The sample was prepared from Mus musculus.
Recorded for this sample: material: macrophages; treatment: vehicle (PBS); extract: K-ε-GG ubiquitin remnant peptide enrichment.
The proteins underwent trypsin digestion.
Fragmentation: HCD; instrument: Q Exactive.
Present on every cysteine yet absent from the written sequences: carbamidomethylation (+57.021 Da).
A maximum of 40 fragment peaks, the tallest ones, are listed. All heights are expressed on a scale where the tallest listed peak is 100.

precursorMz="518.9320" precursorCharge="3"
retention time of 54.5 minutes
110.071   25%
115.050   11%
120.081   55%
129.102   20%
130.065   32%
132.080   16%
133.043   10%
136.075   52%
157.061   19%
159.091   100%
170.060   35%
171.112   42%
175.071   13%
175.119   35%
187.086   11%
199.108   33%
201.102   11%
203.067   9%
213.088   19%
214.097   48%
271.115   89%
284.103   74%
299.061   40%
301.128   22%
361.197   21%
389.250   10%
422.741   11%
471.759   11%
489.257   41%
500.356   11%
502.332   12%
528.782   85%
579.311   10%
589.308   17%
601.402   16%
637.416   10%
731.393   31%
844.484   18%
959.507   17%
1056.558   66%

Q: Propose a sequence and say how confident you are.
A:
* WNPTPDIK(+114.04)QWR, probability 0.99

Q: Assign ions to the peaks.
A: [(175.119, "y(1) +R"), (361.197, "y(2) +W"), (489.257, "y(3) +Q"), (731.393, "y(4) +K(+114.04)"), (844.484, "y(5) +I"), (422.741, "y(5) 2+"), (959.507, "y(6) +D"), (1056.558, "y(7) +P"), (528.782, "y(7) 2+"), (579.311, "y(8) 2+ +T"), (301.128, "b(2) +WN"), (284.103, "b(2)-NH3"), (171.112, "internal PT-CO"), (199.108, "internal PT"), (213.088, "internal PD"), (159.091, "immonium W")]

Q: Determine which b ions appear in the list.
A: b2.

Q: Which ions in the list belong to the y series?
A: y1, y2, y3, y4, y5, y6, y7 and y8.

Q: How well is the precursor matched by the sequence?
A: The calculated m/z equals 518.9319; accordingly, the error equals +0.2 ppm.